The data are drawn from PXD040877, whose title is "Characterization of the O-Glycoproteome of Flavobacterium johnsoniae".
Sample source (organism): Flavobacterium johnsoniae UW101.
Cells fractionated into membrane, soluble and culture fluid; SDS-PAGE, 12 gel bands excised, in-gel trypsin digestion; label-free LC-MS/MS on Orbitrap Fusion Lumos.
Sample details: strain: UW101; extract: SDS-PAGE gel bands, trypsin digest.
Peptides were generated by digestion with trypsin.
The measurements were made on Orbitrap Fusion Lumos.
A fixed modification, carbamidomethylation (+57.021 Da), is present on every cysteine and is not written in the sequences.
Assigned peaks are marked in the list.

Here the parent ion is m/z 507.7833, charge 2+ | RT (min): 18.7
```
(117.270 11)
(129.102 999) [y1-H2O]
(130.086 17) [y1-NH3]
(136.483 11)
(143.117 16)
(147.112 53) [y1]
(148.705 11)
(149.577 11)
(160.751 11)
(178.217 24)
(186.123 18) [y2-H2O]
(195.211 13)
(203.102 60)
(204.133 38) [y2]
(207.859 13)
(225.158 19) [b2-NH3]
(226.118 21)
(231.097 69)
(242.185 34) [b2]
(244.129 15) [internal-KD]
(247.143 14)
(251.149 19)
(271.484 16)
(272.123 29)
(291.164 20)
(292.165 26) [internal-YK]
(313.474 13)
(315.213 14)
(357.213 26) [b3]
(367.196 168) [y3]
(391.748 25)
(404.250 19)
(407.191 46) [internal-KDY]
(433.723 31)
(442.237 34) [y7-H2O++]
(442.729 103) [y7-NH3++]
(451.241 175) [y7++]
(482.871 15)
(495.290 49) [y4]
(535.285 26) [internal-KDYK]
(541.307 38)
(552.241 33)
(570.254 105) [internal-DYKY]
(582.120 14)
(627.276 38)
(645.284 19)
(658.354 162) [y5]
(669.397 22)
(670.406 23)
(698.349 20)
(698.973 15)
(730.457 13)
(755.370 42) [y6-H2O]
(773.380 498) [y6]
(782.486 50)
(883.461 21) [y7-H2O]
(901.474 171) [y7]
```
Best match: IKDYKYGK, confident, 99%
Mods: none | Monoisotopic mass: 1013.5546 Da | Precursor error: -2.5 ppm | Bonds covered: 7 of 7 | Measured neutral mass: 1013.552 Da
Likely interfering peptide: TEIKHIGSK, charge 2, m/z 506.79; its peaks: b2 = 231.10; y3 = 291.16; y4 = 404.25; y5 = 541.31; y7 = 782.49